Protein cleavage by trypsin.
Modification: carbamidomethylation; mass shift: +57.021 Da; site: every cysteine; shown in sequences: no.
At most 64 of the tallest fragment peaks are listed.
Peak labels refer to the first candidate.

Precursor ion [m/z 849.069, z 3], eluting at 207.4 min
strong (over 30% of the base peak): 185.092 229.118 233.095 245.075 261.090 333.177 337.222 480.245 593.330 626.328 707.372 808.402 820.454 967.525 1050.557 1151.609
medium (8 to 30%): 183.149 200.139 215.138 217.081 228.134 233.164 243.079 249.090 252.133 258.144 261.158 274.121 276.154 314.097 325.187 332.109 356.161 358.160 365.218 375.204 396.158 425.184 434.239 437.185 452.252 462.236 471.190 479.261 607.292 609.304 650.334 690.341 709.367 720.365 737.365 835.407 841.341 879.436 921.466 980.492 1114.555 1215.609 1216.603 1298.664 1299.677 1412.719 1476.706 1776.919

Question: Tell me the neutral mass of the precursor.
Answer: M = (m/z − 1.00728) × 3 = 2544.185 Da.

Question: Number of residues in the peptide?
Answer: Number of residues: 22.

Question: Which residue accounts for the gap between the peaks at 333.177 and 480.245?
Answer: Spacing 147.068 -> phenylalanine (F), residue mass 147.068.

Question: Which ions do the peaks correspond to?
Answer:
276.15,y(2)+
333.18,y(3)+
480.25,y(4)+
593.33,y(5)+
707.37,y(6)+
820.45,y(7)+
967.53,y(8)+
1114.56,y(9)+
1215.61,y(10)+
1476.71,y(12)+
261.09,b(2)+
258.14,y(2)-H2O+
462.24,y(4)-H2O+
690.34,y(6)-NH3+
1050.56,y(9)-CH4SO+
1151.61,y(10)-CH4SO+
1412.72,y(12)-CH4SO+
835.41,y(14)-NH3++
1776.92,y(16)-CH4SO+
243.08,b(2)-H2O+
356.16,b(3)-H2O+
471.19,b(4)-H2O+
841.34,b(8)-H2O+
233.10,a(2)+
185.09,int. SP
200.14,int. LN-CO
217.08,int. ES
228.13,int. LN
229.12,int. LD
233.16,int. FI-CO
245.08,int. DE
249.09,int. TM(+15.99)
252.13,int. PGP
261.16,int. FI
314.10,int. DES-H2O
325.19,int. PLN
332.11,int. DES
358.16,int. LDE
365.22,int. PGPL
375.20,int. LNF
396.16,int. FTM(+15.99)
479.26,int. PGPLN
626.33,int. PGPLNF
1216.60,y(10)+ 13C

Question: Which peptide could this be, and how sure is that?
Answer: EMLDESPGPLNFTM(+15.99)FINLFGEK [firm]

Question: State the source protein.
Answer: Myosin regulatory light chain, putative (G4LUD9), residues 103 to 124.

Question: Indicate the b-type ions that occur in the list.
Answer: b2.

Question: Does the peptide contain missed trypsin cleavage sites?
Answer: Missed cleavages: none.

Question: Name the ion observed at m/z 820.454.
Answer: m/z: 820.454 | Ion: y(7)+ | Description: the last 7 residues (INLFGEK), charge 1+